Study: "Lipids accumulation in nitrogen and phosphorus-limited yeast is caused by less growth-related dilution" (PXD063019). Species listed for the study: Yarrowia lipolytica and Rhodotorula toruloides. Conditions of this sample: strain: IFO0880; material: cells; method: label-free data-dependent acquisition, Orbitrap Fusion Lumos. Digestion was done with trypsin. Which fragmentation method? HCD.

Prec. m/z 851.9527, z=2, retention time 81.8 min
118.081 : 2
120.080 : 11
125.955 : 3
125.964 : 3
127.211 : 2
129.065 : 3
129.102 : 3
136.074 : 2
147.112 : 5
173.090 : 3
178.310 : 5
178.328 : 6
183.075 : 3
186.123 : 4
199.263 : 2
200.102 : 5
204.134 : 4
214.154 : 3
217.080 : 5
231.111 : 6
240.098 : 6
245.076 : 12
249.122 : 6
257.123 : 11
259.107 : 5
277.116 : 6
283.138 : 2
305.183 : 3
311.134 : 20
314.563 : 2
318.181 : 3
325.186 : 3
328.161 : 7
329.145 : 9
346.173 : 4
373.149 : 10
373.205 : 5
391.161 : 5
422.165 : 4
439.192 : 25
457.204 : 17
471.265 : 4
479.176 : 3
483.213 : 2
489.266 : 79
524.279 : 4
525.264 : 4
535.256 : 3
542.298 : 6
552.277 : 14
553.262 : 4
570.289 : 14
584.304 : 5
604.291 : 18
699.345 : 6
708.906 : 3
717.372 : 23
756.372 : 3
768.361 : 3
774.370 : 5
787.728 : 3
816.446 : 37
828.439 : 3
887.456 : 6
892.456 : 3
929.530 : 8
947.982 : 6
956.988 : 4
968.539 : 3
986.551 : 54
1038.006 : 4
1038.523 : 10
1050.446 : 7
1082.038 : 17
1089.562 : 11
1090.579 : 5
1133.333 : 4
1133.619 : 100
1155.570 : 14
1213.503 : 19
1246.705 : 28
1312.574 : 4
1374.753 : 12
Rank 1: EAQQIFGIVLDPSTGK (0.99)
Elemental formula: C76H123N19O25; Calculated mass: 1701.8938 Da; Backbone bonds with an ion: 12 of 15; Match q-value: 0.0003; Measured neutral mass: 1701.891 Da; Order not shown by the fragments: E1-Q3, P12-S13
Marked peaks: y11 1133.619, y5 489.266, y10 986.551, y8 816.446, y12 1246.705, b4-H2O 439.192, y7 717.372, b3-H2O 311.134, y6 604.291, b4 457.204, b5 570.289, b5-H2O 552.277, y13 1374.753, immonium F 120.080, int QQ 257.123, b3 329.145, y9 929.530, int AQQ 328.161, b8 887.456, b6-H2O 699.345, b7 774.370, int AQ 200.102, y1 147.112, b5-NH3 553.262, y2 204.134, y2-H2O 186.123, y3 305.183, y1-H2O 129.102, b7-H2O 756.372, b2-H2O 183.075, int IFG 318.181, a2 173.090
Probable second peptide in the scan: DEFSYQEMIAHLPLASHPNPEK/3 at m/z 851.74, with b2 245.076, y3 373.205, b4 479.176, y5 584.304, y10 1089.562